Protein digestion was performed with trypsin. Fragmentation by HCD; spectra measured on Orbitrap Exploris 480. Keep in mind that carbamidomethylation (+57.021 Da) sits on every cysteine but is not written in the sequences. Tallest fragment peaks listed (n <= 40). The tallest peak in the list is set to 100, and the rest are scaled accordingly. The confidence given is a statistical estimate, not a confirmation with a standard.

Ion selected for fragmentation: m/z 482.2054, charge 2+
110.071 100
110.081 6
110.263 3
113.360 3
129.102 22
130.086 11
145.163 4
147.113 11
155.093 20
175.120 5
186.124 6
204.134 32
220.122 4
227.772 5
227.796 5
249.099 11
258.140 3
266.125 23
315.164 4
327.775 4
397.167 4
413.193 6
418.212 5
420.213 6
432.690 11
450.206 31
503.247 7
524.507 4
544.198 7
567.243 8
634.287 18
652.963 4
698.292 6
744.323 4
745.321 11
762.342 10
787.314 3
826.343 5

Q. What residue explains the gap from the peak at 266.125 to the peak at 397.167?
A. The gap comes to 131.042. The residue that fits is methionine (M), residue mass 131.040.

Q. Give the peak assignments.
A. 147.113 y1, 204.134 y2, 420.213 y4, 567.243 y5, 698.292 y6, 826.343 y7, 266.125 b2, 397.167 b3, 544.198 b4, 129.102 y1-18, 130.086 y1-17, 186.124 y2-18, 315.164 y3-18, 503.247 y5-64, 634.287 y6-64, 762.342 y7-64, 249.099 b2-17, 450.206 prec-64^2+, 110.071 immonium H

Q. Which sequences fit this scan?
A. HQMM[Oxidation]SEGK
Match confidence: very high
Runners-up: none found

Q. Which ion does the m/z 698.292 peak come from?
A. m/z 698.292 is assigned as y6, that is, the last 6 residues (MMSEGK), charge 1+.

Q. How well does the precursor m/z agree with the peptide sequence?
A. The calculated m/z is 482.2048, so the error is +1.3 ppm.